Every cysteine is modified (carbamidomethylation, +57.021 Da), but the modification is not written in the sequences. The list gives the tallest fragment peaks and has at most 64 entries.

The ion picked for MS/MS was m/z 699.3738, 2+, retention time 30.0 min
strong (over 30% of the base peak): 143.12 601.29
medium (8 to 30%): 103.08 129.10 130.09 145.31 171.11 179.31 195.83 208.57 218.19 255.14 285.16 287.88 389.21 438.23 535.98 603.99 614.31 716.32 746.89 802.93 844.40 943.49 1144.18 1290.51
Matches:
1. GIVNAVKDPDANGK [high]
Formula: C59H100N18O21
Precursor error: +1.4 ppm
Bond coverage: 6 of 13
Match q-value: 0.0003
Protein: NADH dehydrogenase [ubiquinone] 1 alpha subcomplex subunit 9, mitochondrial (NDUFA9, Q16795)
Residues: 248-261
Neutral mass: 1396.733 Da
Order not shown by the fragments: G1-I2, V3-A5, P9-D10, A11-K14
Assigned peaks: [(389.21, "y4"), (601.29, "y6"), (716.32, "y7"), (844.40, "y8"), (943.49, "y9"), (614.31, "y12^2"), (171.11, "b2"), (129.10, "y1-H2O"), (130.09, "y1-NH3"), (438.23, "b5-NH3"), (143.12, "a2"), (285.16, "VNA internal")]

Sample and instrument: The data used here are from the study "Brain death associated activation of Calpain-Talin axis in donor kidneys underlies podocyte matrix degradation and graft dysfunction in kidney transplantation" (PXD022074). In terms of species, the sample is from Homo sapiens. Recorded for this sample: run type: fraction series; material: kidney cortex biopsy, pooled; fraction: gel slice 14. The proteins were cleaved with trypsin. Data acquired on Q Exactive HF.